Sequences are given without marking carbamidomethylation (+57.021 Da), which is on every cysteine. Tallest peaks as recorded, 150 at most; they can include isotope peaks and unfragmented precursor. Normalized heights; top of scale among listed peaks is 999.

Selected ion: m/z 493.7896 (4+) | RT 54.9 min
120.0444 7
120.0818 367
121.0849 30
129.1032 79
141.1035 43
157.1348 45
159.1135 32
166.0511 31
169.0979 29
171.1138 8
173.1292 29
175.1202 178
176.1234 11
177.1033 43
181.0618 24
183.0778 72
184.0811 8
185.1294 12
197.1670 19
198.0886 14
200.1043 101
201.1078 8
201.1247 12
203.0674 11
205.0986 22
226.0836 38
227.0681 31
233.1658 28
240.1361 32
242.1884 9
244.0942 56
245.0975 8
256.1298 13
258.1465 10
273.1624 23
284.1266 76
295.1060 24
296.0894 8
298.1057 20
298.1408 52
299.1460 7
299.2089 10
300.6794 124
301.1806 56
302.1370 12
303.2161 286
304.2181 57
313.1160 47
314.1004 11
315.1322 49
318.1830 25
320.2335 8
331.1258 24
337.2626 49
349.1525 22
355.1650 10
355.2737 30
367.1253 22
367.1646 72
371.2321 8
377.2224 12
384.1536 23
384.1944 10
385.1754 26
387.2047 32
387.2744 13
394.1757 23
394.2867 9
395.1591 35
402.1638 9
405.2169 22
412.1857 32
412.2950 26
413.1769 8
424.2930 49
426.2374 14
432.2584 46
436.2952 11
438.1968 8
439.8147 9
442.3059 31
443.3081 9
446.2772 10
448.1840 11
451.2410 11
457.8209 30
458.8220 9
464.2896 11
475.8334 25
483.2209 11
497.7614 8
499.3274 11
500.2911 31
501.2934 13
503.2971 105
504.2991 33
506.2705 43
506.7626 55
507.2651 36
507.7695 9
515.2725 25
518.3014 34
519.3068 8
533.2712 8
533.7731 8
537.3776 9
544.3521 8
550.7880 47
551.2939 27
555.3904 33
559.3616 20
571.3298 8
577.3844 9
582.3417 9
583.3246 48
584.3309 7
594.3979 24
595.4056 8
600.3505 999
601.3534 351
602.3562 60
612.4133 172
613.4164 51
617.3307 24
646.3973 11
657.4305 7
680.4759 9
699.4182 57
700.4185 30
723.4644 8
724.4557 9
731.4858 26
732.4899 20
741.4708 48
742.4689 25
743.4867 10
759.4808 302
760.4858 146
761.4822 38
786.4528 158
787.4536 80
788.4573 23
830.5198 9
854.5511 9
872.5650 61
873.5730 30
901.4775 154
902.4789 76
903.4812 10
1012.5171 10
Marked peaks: 175.1202 [y1], 303.2161 [y2], 432.2584 [y3], 503.2971 [y4], 600.3505 [y5], 300.6794 [y5^2], 699.4182 [y6], 786.4528 [y7], 901.4775 [y8], 451.2410 [y8^2], 515.2725 [y9^2], 550.7880 [y10^2], 242.1884 [b2], 355.2737 [b3], 442.3059 [b4], 555.3904 [b5], 612.4133 [b6], 759.4808 [b7], 872.5650 [b8], 582.3417 [y5-H2O], 583.3246 [y5-NH3], 1012.5171 [y9-NH3], 506.2705 [y9-H2O^2], 506.7626 [y9-NH3^2], 337.2626 [b3-H2O], 424.2930 [b4-H2O], 537.3776 [b5-H2O], 594.3979 [b6-H2O], 741.4708 [b7-H2O], 854.5511 [b8-H2O], 731.4858 [a7], 141.1035 [int PA-CO], 157.1348 [int LA-CO], 169.0979 [int PA], 171.1138 [int LG], 173.1292 [int LS-CO], 177.1033 [int GF-CO], 185.1294 [int LA], 200.1043 [int AQ], 201.1247 [int LS], 203.0674 [int DS], 205.0986 [int GF], 240.1361 [int EK-H2O], 244.0942 [int QD], 258.1465 [int EK], 284.1266 [int DSV-H2O], 298.1408 [int PAE], 302.1370 [int DSV], 313.1160 [int QDS-H2O], 315.1322 [int AQD], 318.1830 [int LGF], 331.1258 [int QDS], 371.2321 [int LSLG], 402.1638 [int AQDS], 405.2169 [int SLGF], 426.2374 [int PAEK], 120.0818 [imm F], 121.0849 [imm F iso1], 176.1234 [y1 iso1], 201.1078 [int AQ iso1], 245.0975 [int QD iso1], 299.1460 [int PAE iso1], 301.1806 [y5^2 iso1], 304.2181 [y2 iso1], 443.3081 [b4 iso1], 504.2991 [y4 iso1], 507.2651 [y9-NH3^2 iso1], 507.7695 [y9-NH3^2 iso2], 551.2939 [y10^2 iso1], 584.3309 [y5-NH3 iso1], 595.4056 [b6-H2O iso1], 601.3534 [y5 iso1], 602.3562 [y5 iso2], 613.4164 [b6 iso1], 700.4185 [y6 iso1], 732.4899 [a7 iso1], 742.4689 [b7-H2O iso1], 760.4858 [b7 iso1], 761.4822 [b7 iso2], 787.4536 [y7 iso1], 788.4573 [y7 iso2], 873.5730 [b8 iso1], 902.4789 [y8 iso1], 903.4812 [y8 iso2]
Top candidate: KLLSLGFLAQDSVPAEKR
How sure: confident
Alternatives: none
Mods: none
Monoisotopic mass: 1971.1153 Da
Precursor error: +7.1 ppm
Explained intensity: 82%
Neutral mass: 1971.129 Da

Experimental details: The specimen is from Homo sapiens. Proteolytic enzyme: trypsin. Fragment ions were generated by HCD.